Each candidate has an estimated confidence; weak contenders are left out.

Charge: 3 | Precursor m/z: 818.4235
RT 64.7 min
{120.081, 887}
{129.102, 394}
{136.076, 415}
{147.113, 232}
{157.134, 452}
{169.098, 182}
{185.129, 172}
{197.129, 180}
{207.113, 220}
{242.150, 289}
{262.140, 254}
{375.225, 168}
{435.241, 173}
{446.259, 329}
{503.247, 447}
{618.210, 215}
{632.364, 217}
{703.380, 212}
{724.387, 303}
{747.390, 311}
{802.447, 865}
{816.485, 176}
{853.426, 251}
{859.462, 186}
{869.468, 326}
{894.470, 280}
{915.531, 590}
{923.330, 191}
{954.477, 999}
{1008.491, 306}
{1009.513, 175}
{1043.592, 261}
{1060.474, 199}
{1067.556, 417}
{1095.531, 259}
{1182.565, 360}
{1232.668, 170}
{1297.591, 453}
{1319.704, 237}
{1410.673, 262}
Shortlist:
1. AIFKENVIQLDSSNFDSVALDK	0.99
PTMs: none
Elemental formula: C109H173N27O37
Precursor mass error: +0.0 ppm
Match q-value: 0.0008
Measured neutral mass: 2452.249 Da
Annotation:
120.081	immonium F
129.102	y1-H2O+
147.113	y1+
157.134	a2+
185.129	b2+
242.150	internal IQ
262.140	y2+
375.225	y3+
446.259	y4+
632.364	y6+
703.380	b6+
747.390	y7+
802.447	b7+
894.470	y8+
915.531	b8+
1008.491	y9+
1043.592	b9+
1095.531	y10+
1182.565	y11+
1297.591	y12+
1410.673	y13+

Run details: Digestion was done with trypsin. Ions fragmented via HCD.